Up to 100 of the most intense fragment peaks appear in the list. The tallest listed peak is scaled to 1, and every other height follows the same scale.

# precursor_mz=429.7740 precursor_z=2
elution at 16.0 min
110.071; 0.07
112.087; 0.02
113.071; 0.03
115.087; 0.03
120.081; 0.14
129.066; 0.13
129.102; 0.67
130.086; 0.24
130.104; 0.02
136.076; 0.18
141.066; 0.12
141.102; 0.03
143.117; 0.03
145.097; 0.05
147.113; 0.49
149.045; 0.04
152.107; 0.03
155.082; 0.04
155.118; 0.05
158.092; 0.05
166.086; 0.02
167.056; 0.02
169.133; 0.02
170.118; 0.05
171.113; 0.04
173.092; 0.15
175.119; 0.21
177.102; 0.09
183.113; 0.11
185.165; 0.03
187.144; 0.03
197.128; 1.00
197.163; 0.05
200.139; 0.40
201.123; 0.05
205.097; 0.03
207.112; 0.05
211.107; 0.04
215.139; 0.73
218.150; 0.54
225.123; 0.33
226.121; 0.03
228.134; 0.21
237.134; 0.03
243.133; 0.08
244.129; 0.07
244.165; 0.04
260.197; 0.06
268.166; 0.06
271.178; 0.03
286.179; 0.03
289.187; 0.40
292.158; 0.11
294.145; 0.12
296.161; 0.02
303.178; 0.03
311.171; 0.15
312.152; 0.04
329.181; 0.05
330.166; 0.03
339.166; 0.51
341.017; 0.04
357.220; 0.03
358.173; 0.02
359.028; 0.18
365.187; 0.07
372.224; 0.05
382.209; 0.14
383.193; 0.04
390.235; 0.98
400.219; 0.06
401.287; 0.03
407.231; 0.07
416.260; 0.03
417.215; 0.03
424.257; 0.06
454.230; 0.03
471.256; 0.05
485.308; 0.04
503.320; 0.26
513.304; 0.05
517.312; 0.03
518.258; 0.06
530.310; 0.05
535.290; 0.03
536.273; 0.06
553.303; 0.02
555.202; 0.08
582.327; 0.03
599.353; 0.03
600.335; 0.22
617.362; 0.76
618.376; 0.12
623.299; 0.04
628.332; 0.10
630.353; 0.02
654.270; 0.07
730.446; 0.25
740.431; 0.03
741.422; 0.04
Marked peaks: 617.362 (y5) | 730.446 (y6) | 600.335 (y5-NH3) | 175.119 (y1) | 513.304 (y4-NH3) | 158.092 (y1-NH3) | 271.178 (y2-NH3) | 401.287 (y3) | 286.179 (b5²⁺) | 599.353 (y5-H2O) | 112.087 (imm(R-NH3))
ID: KLSELLR
Estimated probability: 0.40
Not ruled out: [+42.0106]-LSSIRLK (prob. 0.20)

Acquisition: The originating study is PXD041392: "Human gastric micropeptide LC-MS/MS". The sample originates from Homo sapiens. The digest was prepared with trypsin. Acquisition details: instrument Orbitrap Fusion Lumos, fragmentation HCD.